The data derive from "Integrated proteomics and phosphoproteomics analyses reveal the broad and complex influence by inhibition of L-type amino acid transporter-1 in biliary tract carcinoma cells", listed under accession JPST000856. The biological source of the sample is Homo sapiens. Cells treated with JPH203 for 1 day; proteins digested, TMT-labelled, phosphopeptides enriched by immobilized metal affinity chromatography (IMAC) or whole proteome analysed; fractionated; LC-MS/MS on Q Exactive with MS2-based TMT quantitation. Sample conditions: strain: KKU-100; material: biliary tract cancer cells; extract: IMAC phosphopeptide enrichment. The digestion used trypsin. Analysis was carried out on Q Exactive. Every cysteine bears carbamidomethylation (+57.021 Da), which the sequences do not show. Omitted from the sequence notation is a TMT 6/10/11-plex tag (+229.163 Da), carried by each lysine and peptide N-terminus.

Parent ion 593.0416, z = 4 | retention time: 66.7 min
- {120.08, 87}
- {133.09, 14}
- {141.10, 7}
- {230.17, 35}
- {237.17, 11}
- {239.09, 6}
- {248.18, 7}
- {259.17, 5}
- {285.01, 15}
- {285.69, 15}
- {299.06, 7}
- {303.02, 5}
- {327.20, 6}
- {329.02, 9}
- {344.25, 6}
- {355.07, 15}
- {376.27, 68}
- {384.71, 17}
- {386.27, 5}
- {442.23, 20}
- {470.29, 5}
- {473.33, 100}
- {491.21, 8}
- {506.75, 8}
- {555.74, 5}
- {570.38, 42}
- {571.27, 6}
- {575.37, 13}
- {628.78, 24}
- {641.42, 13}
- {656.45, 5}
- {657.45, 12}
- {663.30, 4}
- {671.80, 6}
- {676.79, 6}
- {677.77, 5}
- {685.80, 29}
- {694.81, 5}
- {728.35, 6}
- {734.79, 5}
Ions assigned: 473.33 y2 | 120.08 imm. F | 376.27 y1 | 570.38 y3 | 230.17 intact tag | 685.80 b10-H3PO4++ | 628.78 b9-H3PO4++ | 442.23 b6-H3PO4++ | 384.71 b5-H3PO4++ | 285.69 y3++ | 641.42 y4 | 237.17 y2++ | 491.21 b6++ | 506.75 b7-H3PO4++ | 327.20 b4-H3PO4++ | 571.27 b8-H3PO4++ | 734.79 b10++ | 470.29 b2-NH3 | 677.77 b9++ | 386.27 b1 | 555.74 b7++
Rank 1: RTPS[Phospho]DDEEDNLFAPPK
Confidence: 0.75
Other candidates: RT[Phospho]PSDDEEDNLFAPPK (prob. 0.25)
These differ only in where the modification sits.
Neutral mass: 2368.137 Da